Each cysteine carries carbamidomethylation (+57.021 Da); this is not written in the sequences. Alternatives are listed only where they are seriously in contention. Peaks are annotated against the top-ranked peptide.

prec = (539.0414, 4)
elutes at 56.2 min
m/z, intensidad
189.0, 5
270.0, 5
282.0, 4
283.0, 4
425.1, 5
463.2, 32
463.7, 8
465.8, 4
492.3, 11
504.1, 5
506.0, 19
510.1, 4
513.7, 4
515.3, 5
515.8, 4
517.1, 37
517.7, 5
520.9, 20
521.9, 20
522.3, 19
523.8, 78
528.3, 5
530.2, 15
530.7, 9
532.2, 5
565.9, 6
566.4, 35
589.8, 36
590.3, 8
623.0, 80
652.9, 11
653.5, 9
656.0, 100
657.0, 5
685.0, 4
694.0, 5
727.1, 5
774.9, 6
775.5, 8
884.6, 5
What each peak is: y9^2 521.9 | y11^2 652.9 | y13^2 774.9 | y13^3 517.1 | y14^3 566.4 | y15^3 589.8 | y16^3 623.0 | y17^3 656.0 | b2 189.0
First choice: TSVVAFPFDFDKAQSIRPK - secure, 98%
Chemical formula: C100H153N25O28
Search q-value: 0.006

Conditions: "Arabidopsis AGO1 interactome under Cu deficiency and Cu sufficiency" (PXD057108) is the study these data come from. Source organism: Arabidopsis thaliana. Recorded for this sample: strain: Col-0; material: seedlings; time: 12 days growth; extract: Strep-Tactin affinity purification of TST-AGO1 complexes. Digestion protease: trypsin. The fragmentation method was CID, and the measurements were made on Orbitrap Fusion. Fragments were measured at unit resolution, so match them within 0.5 m/z.